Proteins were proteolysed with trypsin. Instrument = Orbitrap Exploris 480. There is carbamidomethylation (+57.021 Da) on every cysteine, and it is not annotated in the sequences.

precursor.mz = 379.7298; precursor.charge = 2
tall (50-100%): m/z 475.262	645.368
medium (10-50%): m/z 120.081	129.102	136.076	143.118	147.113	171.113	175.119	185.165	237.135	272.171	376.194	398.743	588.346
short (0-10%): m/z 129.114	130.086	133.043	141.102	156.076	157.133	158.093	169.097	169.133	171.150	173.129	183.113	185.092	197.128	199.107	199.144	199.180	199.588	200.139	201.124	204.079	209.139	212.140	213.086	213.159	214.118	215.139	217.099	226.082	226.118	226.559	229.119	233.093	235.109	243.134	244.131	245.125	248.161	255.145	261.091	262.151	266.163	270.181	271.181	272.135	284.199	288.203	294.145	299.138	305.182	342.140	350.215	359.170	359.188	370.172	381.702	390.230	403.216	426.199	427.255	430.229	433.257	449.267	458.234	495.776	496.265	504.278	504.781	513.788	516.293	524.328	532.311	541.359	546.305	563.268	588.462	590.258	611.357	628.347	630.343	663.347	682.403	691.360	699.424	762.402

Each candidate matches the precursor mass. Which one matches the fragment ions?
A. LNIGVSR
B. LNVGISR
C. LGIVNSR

LGIVNSR, choice C.

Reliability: 99%
Fragment assignments: 129.11 imm R | 143.12 a_2+ | 158.09 y_1-NH3+ | 171.11 b_2+ | 175.12 y_1+ | 185.17 internal-IV-CO | 213.16 internal-IV | 214.12 internal-VN | 245.13 y_2-NH3+ | 262.15 y_2+ | 270.18 internal-GIV | 284.20 b_3+ | 359.17 y_3-NH3+ | 376.19 y_3+ | 458.23 y_4-NH3+ | 475.26 y_4+ | 588.35 y_5+ | 628.35 y_6-NH3+ | 645.37 y_6+
Likely also present: FDLAKEEGTK, 3+, precursor 379.86. Ions: 147.11 y_1+ | 248.16 y_2+ | 305.18 y_3+ | 563.27 y_5+ | 691.36 y_6+ | 762.40 y_7+